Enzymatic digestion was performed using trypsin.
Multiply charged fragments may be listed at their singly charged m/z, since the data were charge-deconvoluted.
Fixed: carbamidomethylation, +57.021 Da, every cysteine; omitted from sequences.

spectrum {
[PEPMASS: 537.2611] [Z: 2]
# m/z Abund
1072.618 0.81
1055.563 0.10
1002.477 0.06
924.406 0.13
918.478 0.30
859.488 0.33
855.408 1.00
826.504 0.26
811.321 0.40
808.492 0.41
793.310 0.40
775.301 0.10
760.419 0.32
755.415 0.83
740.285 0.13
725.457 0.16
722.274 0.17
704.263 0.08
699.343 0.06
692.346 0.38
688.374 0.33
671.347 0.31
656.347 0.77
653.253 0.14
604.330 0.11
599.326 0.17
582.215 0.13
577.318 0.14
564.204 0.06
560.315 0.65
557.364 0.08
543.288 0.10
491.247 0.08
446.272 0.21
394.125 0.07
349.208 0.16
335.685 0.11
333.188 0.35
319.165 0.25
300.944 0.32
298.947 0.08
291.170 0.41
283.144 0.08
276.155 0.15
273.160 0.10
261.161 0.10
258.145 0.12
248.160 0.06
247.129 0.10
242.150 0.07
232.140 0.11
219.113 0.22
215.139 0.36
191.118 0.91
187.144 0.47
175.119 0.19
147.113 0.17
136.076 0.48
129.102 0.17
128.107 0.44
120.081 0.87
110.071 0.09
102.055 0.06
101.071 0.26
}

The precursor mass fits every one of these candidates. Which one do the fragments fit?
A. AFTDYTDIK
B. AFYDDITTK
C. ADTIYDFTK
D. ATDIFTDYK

Candidate B.

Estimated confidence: secure
Annotation: y1 147.113 | y2 248.160 | y3 349.208 | y5 577.318 | y6 692.346 | y7 855.408 | y8 1002.477 | b2 219.113 | y1-H2O 129.102 | a2 191.118 | internal YDD 394.125 | imm F 120.081 | imm Y 136.076